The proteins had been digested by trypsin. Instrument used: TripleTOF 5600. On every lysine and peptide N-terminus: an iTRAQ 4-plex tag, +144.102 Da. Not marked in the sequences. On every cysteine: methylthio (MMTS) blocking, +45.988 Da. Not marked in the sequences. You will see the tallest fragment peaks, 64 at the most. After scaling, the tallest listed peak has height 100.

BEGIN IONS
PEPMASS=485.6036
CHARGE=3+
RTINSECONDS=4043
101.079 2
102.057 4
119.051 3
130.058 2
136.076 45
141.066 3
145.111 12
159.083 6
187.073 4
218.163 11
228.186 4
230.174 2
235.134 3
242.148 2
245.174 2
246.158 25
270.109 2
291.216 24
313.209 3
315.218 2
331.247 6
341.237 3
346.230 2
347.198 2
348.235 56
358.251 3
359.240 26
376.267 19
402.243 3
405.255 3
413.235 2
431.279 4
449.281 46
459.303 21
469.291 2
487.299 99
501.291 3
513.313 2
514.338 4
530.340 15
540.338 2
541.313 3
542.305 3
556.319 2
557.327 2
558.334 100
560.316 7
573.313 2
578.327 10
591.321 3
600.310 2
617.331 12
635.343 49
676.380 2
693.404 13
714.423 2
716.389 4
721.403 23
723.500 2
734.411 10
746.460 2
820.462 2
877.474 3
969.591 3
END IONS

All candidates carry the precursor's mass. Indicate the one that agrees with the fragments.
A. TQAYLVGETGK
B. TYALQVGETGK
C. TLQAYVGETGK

C = TLQAYVGETGK. Count the b and y ions that match: 11 for A, 10 for B and 13 for C.

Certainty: very strong, 99%
Identified fragments: 136.076 [immonium Y]; 218.163 [a1+]; 242.148 [int LQ]; 246.158 [b1+]; 291.216 [y1+]; 331.247 [a2+]; 341.237 [b2-H2O+]; 348.235 [y2+]; 359.240 [b2+]; 431.279 [y3-H2O+]; 449.281 [y3+]; 459.303 [a3+]; 469.291 [b3-H2O+]; 487.299 [b3+]; 530.340 [a4+]; 541.313 [b4-NH3+]; 558.334 [b4+]; 560.316 [y4-H2O+]; 578.327 [y4+]; 617.331 [y5-H2O+]; 635.343 [y5+]; 693.404 [a5+]; 721.403 [b5+]; 734.411 [y6+]; 820.462 [b6+]; 877.474 [b7+]